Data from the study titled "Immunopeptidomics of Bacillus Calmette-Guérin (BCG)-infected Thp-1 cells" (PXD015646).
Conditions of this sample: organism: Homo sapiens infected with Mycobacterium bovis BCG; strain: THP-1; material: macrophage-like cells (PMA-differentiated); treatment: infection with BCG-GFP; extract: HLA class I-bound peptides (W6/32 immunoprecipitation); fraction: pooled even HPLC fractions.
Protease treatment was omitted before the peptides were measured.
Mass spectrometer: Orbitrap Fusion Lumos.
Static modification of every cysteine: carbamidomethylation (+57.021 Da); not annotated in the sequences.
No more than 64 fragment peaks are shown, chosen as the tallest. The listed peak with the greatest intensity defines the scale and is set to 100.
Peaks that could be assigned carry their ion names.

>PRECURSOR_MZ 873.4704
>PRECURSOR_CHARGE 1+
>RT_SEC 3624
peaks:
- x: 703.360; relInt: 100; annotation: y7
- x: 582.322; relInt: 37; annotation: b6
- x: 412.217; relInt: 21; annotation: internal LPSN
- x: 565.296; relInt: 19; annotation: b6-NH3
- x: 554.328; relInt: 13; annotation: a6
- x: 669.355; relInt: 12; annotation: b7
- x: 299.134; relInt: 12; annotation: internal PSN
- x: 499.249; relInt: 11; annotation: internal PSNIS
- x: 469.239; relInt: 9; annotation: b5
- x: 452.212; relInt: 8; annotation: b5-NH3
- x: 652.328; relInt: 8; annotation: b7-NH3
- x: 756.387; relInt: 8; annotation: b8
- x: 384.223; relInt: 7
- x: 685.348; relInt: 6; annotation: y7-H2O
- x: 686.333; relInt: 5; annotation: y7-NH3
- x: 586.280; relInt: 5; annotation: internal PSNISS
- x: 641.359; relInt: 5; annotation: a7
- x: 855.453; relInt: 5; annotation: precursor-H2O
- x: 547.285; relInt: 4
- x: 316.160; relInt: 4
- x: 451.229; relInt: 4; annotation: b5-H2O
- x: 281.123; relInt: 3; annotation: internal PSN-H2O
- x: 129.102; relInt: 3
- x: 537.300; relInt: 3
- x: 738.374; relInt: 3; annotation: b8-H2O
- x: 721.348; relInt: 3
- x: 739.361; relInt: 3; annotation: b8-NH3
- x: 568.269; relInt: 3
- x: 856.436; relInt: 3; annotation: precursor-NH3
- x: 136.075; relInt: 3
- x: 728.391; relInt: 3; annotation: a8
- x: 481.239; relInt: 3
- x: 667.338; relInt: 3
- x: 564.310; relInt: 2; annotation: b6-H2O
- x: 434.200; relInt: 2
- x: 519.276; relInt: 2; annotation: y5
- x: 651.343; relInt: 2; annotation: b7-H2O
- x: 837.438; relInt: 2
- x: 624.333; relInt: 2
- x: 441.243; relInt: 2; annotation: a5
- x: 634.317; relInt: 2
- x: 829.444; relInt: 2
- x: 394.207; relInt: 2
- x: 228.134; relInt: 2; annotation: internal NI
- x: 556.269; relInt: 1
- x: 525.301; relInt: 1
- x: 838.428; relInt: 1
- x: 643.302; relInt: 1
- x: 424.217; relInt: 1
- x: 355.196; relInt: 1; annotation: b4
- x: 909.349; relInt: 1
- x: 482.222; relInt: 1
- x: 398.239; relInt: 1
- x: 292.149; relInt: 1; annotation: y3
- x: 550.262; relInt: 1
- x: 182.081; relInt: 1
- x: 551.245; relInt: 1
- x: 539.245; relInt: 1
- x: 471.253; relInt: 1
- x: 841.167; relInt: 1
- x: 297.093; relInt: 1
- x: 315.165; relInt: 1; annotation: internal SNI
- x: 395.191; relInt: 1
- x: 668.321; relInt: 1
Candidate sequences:
- GLPSNISSV: 99%
Intensity explained: 82%
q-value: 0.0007